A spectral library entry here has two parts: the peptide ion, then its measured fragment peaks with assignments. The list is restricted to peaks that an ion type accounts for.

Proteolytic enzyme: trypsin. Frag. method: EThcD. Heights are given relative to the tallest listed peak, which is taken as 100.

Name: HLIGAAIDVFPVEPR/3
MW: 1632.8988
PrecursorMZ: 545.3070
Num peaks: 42
251.150 2 b2
272.171 5 y2
299.171 29 y5 2+
338.710 4 b7 2+
372.705 19 y6 2+
381.260 2 c3
396.224 7 b8 2+
401.214 3 y3
422.239 3 y7 2+
438.282 7 c4
445.758 48 b9 2+
479.752 4 y8 2+
500.282 2 y4
509.319 6 c5
519.292 63 b10 2+
563.329 5 b6
567.818 2 b11 2+
580.356 4 c6
597.335 100 y5
676.413 4 b7
681.874 4 b13 2+
693.439 11 c7
728.384 27 z6
744.403 28 y6
827.452 6 z7
843.471 3 y7
890.508 29 b9
907.534 32 c9
942.479 5 z8
958.497 6 y8
1037.576 15 b10
1055.561 4 z9
1126.599 4 z10
1127.602 5 z10+H
1197.637 8 z11
1250.723 17 c12
1254.655 3 z12
1367.739 4 z13
1476.816 5 c14
1478.835 5 y14-H2O
1480.823 10 z14
1481.827 10 z14+H
Est. probability: 0.99

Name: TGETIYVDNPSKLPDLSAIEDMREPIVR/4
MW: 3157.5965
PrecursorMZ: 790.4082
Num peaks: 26
519.277 25 c5
656.843 38 z11 2+
664.853 18 y11 2+
700.359 22 z12 2+
708.367 17 y12 2+
781.407 38 c7
870.951 15 y15 2+
886.458 22 y23 3+
896.434 77 c8
919.480 51 z16 2+
924.151 20 y24 3+
952.496 28 z25 3+
957.839 15 y25 3+
983.528 46 z17 2+
995.509 20 b27 3+
1027.046 17 z18 2+
1081.052 16 c20 2+
1106.515 48 c10-H
1132.593 100 z20 2+
1190.104 28 z21 2+
1194.559 26 c11
1239.640 17 z22 2+
1282.134 31 c23 2+
1395.180 25 c25 2+
1501.258 65 c27 2+
1847.932 21 c17
Est. probability: 0.99